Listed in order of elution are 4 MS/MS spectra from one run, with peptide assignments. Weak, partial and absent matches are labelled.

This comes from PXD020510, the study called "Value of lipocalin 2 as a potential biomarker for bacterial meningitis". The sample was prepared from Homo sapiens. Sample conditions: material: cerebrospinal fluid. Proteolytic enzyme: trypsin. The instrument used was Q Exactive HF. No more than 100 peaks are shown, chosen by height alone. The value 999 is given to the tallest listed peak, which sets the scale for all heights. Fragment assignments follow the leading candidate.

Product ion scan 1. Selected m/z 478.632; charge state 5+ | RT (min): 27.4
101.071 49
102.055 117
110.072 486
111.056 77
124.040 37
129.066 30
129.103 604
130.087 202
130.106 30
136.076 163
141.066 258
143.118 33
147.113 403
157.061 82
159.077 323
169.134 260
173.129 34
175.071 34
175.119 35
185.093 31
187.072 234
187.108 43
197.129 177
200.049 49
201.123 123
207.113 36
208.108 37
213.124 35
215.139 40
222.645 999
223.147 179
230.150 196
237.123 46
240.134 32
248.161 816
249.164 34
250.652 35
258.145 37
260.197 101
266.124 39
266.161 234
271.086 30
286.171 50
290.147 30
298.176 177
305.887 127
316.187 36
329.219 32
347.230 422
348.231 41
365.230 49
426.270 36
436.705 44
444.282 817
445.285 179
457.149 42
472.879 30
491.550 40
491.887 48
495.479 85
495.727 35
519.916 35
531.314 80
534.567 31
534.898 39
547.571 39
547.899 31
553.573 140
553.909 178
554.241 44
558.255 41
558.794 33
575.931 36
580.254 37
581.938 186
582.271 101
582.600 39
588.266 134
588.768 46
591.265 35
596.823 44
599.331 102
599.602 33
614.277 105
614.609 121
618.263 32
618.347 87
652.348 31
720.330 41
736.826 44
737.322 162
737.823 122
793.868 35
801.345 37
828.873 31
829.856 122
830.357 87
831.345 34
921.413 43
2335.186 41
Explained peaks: 101.071 Imm-Q; 102.055 Imm-E; 110.072 Imm-H; 129.103 y1-H2O; 130.087 y1-NH3; 130.106 y1-H2O iso1; 136.076 Imm-Y; 147.113 y1; 157.061 int(SS-H2O); 169.134 int(PV-CO); 173.129 int(VT-CO); 175.071 int(SS); 185.093 int(SP); 197.129 int(PV); 201.123 int(VT); 222.645 y4++; 223.147 y4++ iso1; 230.150 y2-H2O; 240.134 int(GLS-H2O); 248.161 y2; 249.164 y2 iso1; 258.145 int(GLS); 266.124 int(HQ); 266.161 b2; 298.176 int(PVT); 329.219 y3-H2O; 347.230 y3; 348.231 y3 iso1; 365.230 b3; 426.270 y4-H2O; 444.282 y4; 445.285 y4 iso1; 531.314 y5; 534.567 b11+++; 534.898 b11+++ iso1; 553.573 b12+++; 553.909 b12+++ iso1; 554.241 b12+++ iso2; 591.265 b13+++; 599.331 b5; 618.263 b8++; 618.347 y6; 737.322 b10++; 737.823 b10++ iso1; 801.345 b11++; 829.856 b12++; 830.357 b12++ iso1
Ranking:
* HKVYAC[+305.0682]EVTHQGLSSPVTK, tentative, 40%
* anything else, tentative, 60%

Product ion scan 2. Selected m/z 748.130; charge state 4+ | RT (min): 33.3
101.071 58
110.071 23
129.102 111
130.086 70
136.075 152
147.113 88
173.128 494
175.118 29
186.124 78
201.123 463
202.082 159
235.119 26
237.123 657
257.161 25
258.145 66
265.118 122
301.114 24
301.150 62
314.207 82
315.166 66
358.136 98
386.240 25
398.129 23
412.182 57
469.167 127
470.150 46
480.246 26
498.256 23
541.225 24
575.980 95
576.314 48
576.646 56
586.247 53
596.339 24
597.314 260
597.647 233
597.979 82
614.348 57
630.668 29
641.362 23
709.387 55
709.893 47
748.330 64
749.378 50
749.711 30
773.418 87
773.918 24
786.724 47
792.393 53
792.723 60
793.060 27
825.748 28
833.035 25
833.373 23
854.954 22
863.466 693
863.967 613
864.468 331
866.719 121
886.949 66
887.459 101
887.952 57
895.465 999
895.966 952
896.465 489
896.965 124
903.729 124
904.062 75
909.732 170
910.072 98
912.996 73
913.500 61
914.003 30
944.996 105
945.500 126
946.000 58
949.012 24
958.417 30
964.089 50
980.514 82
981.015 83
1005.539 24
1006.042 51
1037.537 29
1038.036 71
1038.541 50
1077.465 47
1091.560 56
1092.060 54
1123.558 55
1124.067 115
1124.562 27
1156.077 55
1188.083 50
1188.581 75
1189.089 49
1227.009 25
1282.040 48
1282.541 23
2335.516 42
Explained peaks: 101.071 Imm-Q; 110.071 Imm-H; 173.128 a2; 175.118 y1; 201.123 b2; 301.114 int(DNA); 301.150 int(SNV); 314.207 b3; 315.166 int(LSN); 358.136 int(GDNA); 498.256 b5-NH3; 596.339 b6-H2O; 597.314 y15+++; 597.647 y15+++ iso1; 597.979 y15+++ iso2; 614.348 b6; 709.387 y12++; 709.893 y12++ iso1; 773.418 y13++; 773.918 y13++ iso1; 792.393 y21+++; 792.723 y21+++ iso1; 793.060 y21+++ iso2; 863.466 y15-CH4SO++; 863.967 y15-CH4SO++ iso1; 864.468 y15-CH4SO++ iso2; 886.949 y15-NH3++; 895.465 y15++; 895.966 y15++ iso1; 896.465 y15++ iso2; 896.965 y15++ iso3; 912.996 y16-CH4SO++; 913.500 y16-CH4SO++ iso1; 914.003 y16-CH4SO++ iso2; 944.996 y16++; 945.500 y16++ iso1; 946.000 y16++ iso2; 980.514 y17++; 981.015 y17++ iso1; 1005.539 y18-CH4SO++; 1006.042 y18-CH4SO++ iso1; 1037.537 y18++; 1038.036 y18++ iso1; 1038.541 y18++ iso2; 1091.560 y20-CH4SO++; 1092.060 y20-CH4SO++ iso1; 1123.558 y20++; 1124.067 y20++ iso1; 1124.562 y20++ iso2; 1156.077 y21-CH4SO++; 1188.083 y21++; 1188.581 y21++ iso1; 1189.089 y21++ iso2
Ranking:
* SLLSNVEGDNAVPM(ox)QHNNRPTQPLKGR picked at isotope +1, good, 85%
* anything else, speculative, 15%
Explained intensity: 70% | Residues whose order the peaks leave open: S1-L2, S4-V6, G8-D9, P13-M14, H16-G26

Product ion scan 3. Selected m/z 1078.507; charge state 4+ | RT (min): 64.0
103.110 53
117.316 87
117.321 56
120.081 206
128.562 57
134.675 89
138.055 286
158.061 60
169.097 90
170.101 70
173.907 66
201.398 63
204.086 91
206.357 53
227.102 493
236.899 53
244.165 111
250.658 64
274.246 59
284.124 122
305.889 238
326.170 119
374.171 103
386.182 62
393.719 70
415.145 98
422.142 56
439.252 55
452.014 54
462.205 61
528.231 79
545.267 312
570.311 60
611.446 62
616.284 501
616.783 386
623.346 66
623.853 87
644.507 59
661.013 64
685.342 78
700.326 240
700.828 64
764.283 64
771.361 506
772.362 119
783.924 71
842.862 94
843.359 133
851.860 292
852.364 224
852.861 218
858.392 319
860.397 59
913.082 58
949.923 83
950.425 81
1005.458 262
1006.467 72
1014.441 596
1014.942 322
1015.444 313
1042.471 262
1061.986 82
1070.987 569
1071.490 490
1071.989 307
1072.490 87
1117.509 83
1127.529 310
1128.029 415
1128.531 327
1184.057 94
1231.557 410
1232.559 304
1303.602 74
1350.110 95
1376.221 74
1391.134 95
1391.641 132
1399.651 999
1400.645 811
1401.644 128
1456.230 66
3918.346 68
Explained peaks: 120.081 Imm-F; 169.097 int(AP); 227.102 int(PE); 326.170 int(PVE); 374.171 int(PEF); 386.182 y7++; 439.252 int(PVEL); 528.231 y5-NH3; 545.267 y5; 570.311 b4; 616.284 y11++; 616.783 y11++ iso1; 685.342 b5; 700.326 y13++; 700.828 y13++ iso1; 771.361 y7; 772.362 y7 iso1; 842.862 b15-H2O++; 843.359 b15-NH3++; 851.860 b15++; 852.364 b15++ iso1; 852.861 b15++ iso2; 858.392 y8; 949.923 b17++; 950.425 b17++ iso1; 1005.458 y9; 1006.467 y9 iso1; 1014.441 b18++; 1014.942 b18++ iso1; 1015.444 b18++ iso2; 1042.471 b8; 1061.986 b19-H2O++; 1070.987 b19++; 1071.490 b19++ iso1; 1071.989 b19++ iso2; 1072.490 b19++ iso3; 1127.529 b20++; 1128.029 b20++ iso1; 1128.531 b20++ iso2; 1184.057 b21++; 1231.557 y11; 1232.559 y11 iso1; 1391.134 b25-H2O++; 1391.641 b25-H2O++ iso1; 1399.651 y13; 1400.645 y13 iso1; 1401.644 y13 iso2
Ranking:
* YRLHDNQN(deam)GWSGDSAPVELILSDETLPAPEFSPEPESGR, fair, 75%
* YRLHDN(deam)QNGWSGDSAPVELILSDETLPAPEFSPEPESGR, speculative, 10%
* YRLHDNQ(deam)NGWSGDSAPVELILSDETLPAPEFSPEPESGR, speculative, 5%
The fragments leave the site open.

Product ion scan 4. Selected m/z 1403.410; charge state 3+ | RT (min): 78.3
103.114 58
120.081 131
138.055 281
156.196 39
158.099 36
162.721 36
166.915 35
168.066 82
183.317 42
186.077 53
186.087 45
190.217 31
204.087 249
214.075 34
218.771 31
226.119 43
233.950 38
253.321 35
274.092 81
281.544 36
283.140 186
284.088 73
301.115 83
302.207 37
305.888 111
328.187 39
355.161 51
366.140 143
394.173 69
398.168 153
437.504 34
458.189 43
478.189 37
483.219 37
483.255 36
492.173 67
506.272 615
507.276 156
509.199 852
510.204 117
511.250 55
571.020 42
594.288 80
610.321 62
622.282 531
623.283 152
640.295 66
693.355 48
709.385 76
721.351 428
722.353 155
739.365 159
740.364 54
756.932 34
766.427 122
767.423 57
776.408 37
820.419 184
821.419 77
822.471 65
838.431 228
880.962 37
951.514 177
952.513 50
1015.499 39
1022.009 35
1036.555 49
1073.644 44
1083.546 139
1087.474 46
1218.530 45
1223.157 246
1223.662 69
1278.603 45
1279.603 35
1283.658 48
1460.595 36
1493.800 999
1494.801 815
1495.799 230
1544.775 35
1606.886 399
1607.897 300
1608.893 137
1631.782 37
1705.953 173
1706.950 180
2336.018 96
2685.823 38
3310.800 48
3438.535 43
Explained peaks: -
Ranking: unknown